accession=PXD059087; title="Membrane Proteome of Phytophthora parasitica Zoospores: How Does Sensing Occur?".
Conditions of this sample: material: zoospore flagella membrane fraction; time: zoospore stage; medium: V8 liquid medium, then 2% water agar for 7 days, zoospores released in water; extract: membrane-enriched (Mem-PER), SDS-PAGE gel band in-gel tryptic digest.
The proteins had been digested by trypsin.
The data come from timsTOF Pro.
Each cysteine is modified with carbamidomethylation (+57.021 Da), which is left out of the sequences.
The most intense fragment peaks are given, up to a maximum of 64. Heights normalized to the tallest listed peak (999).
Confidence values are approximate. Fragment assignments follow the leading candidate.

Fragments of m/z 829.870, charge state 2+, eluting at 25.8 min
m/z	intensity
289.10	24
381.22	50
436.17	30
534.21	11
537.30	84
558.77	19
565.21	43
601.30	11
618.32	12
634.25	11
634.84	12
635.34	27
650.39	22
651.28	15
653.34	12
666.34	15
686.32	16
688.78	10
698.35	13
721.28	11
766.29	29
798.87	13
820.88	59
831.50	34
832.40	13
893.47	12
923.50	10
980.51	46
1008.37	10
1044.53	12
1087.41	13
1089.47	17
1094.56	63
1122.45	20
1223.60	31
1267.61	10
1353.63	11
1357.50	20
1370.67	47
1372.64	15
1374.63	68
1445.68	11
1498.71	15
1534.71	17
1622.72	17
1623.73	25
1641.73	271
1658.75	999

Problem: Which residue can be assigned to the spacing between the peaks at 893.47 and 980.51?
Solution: The separation is 87.04, consistent with serine (S) at residue mass 87.03.

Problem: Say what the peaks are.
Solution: y3 +FSK = 381.22 | y5 +GV = 537.30 | y6 +I = 650.39 | y8 +NE = 893.47 | y9 +S = 980.51 | y10 +N = 1094.56 | y11 +E = 1223.60 | y12 +F = 1370.67 | y13 +Q = 1498.71 | b2 +CQ = 289.10 | b3 +F = 436.17 | b4 +E = 565.21 | b6 +NS = 766.29 | b9 +NEI = 1122.45 | y12-NH3 = 1353.63 | precursor-H2O++ = 820.88 | precursor = 1658.75

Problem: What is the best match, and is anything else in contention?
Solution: CQFENSNEIGVFSK
Estimated confidence: 0.90

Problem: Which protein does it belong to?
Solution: Eukaryotic translation initiation factor 6 (EIF6, W2JZ25), residues 5 to 18.

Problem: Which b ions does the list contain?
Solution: b2, b3, b4, b6 and b9.

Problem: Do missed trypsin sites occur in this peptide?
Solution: Zero missed sites.

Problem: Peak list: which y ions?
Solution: y3, y5, y6, y8, y9, y10, y11, y12 and y13.